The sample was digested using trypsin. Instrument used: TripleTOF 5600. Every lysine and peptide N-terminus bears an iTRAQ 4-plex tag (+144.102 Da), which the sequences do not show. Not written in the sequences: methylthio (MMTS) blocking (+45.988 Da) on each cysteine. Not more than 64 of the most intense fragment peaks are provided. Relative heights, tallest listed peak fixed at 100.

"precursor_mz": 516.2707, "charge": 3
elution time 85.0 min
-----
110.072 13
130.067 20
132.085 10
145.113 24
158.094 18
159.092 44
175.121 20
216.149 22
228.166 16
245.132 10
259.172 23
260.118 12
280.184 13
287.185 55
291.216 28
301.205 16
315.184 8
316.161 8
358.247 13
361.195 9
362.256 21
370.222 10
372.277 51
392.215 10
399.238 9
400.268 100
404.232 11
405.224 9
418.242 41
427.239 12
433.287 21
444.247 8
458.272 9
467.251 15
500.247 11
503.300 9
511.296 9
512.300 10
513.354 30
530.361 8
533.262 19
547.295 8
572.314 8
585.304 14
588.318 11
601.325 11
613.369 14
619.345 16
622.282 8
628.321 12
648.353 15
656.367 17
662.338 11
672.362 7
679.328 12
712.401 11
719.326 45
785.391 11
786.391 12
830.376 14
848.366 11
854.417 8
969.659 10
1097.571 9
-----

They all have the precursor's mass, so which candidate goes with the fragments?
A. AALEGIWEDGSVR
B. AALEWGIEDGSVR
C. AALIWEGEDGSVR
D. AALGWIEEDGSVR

C, that is, AALIWEGEDGSVR.

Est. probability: 99%
Peak labels: 400.268 -> b3+ | 287.185 -> b2+ | 372.277 -> a3+ | 719.326 -> y7+ | 159.092 -> W immonium | 418.242 -> y4+ | 513.354 -> b4+ | 216.149 -> b1+ | 175.121 -> y1+ | 533.262 -> y5+ | 158.094 -> y1-NH3+ | 830.376 -> y8-H2O+ | 848.366 -> y8+